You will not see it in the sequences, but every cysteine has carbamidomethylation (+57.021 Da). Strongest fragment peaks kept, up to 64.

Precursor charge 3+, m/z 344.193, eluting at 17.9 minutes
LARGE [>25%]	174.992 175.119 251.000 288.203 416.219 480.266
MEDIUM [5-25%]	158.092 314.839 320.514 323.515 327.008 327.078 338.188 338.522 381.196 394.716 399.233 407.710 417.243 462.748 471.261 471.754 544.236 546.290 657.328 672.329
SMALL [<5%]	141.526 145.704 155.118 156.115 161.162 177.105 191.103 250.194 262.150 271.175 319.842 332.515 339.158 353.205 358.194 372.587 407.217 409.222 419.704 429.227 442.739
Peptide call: AKREEELR (confidence 99%)
PTMs: none
Formula: C42H75N15O15
Calculated mass: 1029.5567 Da
Intensity explained: 54%
Backbone bonds with an ion: 6 of 7
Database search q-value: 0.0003
From protein: Eukaryotic translation initiation factor 3 subunit A (EIF3A, Q14152)
Protein's organism: Homo sapiens
Residues whose order the peaks leave open: R3-E4
Peaks accounted for:
- y1-NH3, 158.092
- y1, 175.119
- y2-NH3, 271.175
- y2, 288.203
- y7(3+), 320.514
- precursor-H2O(3+), 338.188
- precursor-H2O(3+) 13C, 338.522
- y3-H2O, 399.233
- y6-H2O(2+), 407.217
- y6-NH3(2+), 407.710
- y6(2+), 416.219
- y3, 417.243
- y7-H2O(2+), 471.261
- y7-NH3(2+), 471.754
- y7(2+), 480.266
- int. REEE, 544.236
- y4, 546.290

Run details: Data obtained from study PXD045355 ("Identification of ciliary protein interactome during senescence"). The biological material was derived from Homo sapiens. The sample: strain: RPTEC/TERT1; material: renal proximal tubular epithelial cells; genotype: APEX2 only; extract: streptavidin enrichment of biotinylated proteins. Proteolytic enzyme: trypsin. Spectra from Q Exactive.